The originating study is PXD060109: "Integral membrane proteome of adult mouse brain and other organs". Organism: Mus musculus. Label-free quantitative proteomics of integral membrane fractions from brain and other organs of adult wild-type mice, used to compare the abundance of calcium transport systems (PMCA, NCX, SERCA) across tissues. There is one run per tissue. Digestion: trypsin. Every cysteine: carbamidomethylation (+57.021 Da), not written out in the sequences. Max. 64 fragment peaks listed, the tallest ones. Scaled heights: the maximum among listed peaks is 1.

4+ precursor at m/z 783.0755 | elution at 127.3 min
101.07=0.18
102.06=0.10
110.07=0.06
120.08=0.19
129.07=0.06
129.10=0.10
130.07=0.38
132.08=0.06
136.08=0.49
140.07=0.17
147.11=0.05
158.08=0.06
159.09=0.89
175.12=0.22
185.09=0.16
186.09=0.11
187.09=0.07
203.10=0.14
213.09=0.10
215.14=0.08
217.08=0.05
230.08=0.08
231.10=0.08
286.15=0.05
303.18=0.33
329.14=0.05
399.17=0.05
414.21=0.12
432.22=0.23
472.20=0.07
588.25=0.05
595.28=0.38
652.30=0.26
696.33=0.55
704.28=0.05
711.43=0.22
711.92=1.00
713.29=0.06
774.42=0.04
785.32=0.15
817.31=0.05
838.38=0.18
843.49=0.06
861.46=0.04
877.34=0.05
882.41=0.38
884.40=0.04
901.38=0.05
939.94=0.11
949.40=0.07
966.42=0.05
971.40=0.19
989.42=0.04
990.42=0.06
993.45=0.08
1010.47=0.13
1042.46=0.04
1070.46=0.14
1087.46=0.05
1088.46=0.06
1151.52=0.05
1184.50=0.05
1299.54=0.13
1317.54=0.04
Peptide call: ETWDDRWVNDVEDSYGQQWTYEQR with an aluminium ion in place of three protons (+23.958 Da); the site is not settled [highly likely, 90%]
From protein: Sodium/potassium-transporting ATPase subunit alpha-1 (Atp1a1, Q8VDN2); Location: 888-911
Assignments:
101.07=0.18 "imm Q"
102.06=0.10 "a1"
110.07=0.06 "unassigned"
120.08=0.19 "unassigned"
129.07=0.06 "unassigned"
129.10=0.10 "unassigned"
130.07=0.38 "unassigned"
132.08=0.06 "unassigned"
136.08=0.49 "imm Y"
140.07=0.17 "unassigned"
147.11=0.05 "unassigned"
158.08=0.06 "unassigned"
159.09=0.89 "imm W"
175.12=0.22 "y1"
185.09=0.16 "unassigned"
186.09=0.11 "int GQ"
187.09=0.07 "unassigned"
203.10=0.14 "a2"
213.09=0.10 "b2-H2O"
215.14=0.08 "unassigned"
217.08=0.05 "unassigned"
230.08=0.08 "int ND"
231.10=0.08 "b2"
286.15=0.05 "y2-NH3"
303.18=0.33 "y2"
329.14=0.05 "int VND"
399.17=0.05 "b3-H2O"
414.21=0.12 "y3-H2O"
432.22=0.23 "y3"
472.20=0.07 "unassigned"
588.25=0.05 "unassigned"
595.28=0.38 "y4"
652.30=0.26 "unassigned"
696.33=0.55 "y5"
704.28=0.05 "unassigned"
711.43=0.22 "unassigned"
711.92=1.00 "unassigned"
713.29=0.06 "unassigned"
774.42=0.04 "unassigned"
785.32=0.15 "b12(2+)"
817.31=0.05 "unassigned"
838.38=0.18 "unassigned"
843.49=0.06 "unassigned"
861.46=0.04 "unassigned"
877.34=0.05 "b14-H2O(2+)"
882.41=0.38 "y6"
884.40=0.04 "unassigned"
901.38=0.05 "unassigned"
939.94=0.11 "unassigned"
949.40=0.07 "unassigned"
966.42=0.05 "unassigned"
971.40=0.19 "b7-H2O"
989.42=0.04 "b7"
990.42=0.06 "b7+i"
993.45=0.08 "y7-NH3"
1010.47=0.13 "y7"
1042.46=0.04 "unassigned"
1070.46=0.14 "b8-H2O"
1087.46=0.05 "unassigned"
1088.46=0.06 "b8"
1151.52=0.05 "unassigned"
1184.50=0.05 "b9-H2O"
1299.54=0.13 "y20(2+)"
1317.54=0.04 "b10"